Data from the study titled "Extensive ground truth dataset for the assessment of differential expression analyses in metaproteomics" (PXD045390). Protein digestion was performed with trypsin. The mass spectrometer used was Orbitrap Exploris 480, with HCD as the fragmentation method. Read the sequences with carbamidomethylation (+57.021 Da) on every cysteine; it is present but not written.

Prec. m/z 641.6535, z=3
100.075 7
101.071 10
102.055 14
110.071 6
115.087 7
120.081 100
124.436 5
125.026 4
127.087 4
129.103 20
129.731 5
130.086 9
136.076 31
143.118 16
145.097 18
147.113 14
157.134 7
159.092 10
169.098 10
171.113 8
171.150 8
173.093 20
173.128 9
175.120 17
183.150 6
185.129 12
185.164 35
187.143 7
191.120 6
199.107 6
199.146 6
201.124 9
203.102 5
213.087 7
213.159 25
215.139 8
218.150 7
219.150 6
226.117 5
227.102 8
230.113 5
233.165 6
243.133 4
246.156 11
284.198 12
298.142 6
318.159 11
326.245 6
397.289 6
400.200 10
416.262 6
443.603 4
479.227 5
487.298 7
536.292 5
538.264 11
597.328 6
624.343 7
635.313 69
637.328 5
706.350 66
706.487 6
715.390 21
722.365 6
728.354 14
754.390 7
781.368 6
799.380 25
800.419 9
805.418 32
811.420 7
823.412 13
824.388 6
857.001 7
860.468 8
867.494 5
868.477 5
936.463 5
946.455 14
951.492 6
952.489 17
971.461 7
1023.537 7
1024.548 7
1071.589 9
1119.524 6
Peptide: ATPEASTLEAFVAPYEAR
Probability: 0.99
Modifications: none | Molecular formula: C86H131N21O29 | Calculated mass: 1921.9422 Da | Precursor mass error: -1.8 ppm | Share of listed intensity explained: 50% | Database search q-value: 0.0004 | Neutral mass: 1921.939 Da | Order taken from the database: A1-T2, P3-E9, Y15-E16
Explained peaks: 102.055: Imm-E, 120.081: Imm-F, 136.076: Imm-Y, 143.118: internal VA-CO, 145.097: a2+, 169.098: internal AP, 171.113: internal VA, 173.093: b2+, 175.120: y1+, 187.143: internal TL-CO, 199.107: internal TP, 215.139: internal TL, 227.102: internal PE, 243.133: internal LE, 246.156: y2+, 298.142: internal PEA, 318.159: y5++, 538.264: y4+, 635.313: y5+, 706.350: y6+, 754.390: y14-NH3++, 805.418: y7+, 952.489: y8+, 971.461: b10+, 1023.537: y9+, 1024.548: y9+ isotope